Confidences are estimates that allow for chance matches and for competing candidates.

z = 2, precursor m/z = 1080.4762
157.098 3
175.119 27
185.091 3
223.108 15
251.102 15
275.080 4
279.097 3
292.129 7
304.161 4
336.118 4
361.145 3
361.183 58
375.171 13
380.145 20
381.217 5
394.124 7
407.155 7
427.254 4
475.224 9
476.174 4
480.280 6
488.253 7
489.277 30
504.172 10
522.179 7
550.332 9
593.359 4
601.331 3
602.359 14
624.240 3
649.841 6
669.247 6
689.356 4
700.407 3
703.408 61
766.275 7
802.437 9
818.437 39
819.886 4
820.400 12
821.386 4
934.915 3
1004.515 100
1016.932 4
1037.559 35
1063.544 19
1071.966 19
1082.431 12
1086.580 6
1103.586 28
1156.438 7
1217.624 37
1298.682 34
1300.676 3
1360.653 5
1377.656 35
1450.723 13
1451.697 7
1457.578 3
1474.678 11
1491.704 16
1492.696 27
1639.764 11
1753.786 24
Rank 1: AGYDDFNC(cam)NVWDTLKGER
Match confidence: very strong, 99%
Mods: carbamidomethylation on C8
Chemical formula: C93H134N26O32S
Calculated monoisotopic mass: 2158.9378 Da
Mass error: +0.0 ppm
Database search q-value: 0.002
Neutral mass: 2158.938 Da
Order taken from the database: A1-Y3
Annotation:
y_1	175.119
y_2	304.161
y_3	361.183
y_4	489.277
y_5	602.359
y_6	703.408
y_7	818.437
y_8	1004.515
y_9	1103.586
y_10	1217.624
y_11	1377.656
y_12	1491.704
y_13++	819.886
y_14	1753.786
y_15++	934.915
b_3	292.129
b_4	407.155
b_5	522.179
b_6	669.247
b_10	1156.438
y_12-NH3	1474.678
b_5-H2O	504.172
b_7-NH3	766.275
parent-NH3++	1071.966
internal-YD-CO	251.102
internal-NC(cam)	275.080
internal-YD	279.097
internal-GYD	336.118
internal-YDD	394.124
y_12 13C	1492.696

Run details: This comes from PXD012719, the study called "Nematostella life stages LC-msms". Organism(s): Nematostella vectensis. Proteolysis: trypsin. Which instrument? Q Exactive. Where isotope peaks gave a fragment's charge, it was converted to its singly charged m/z.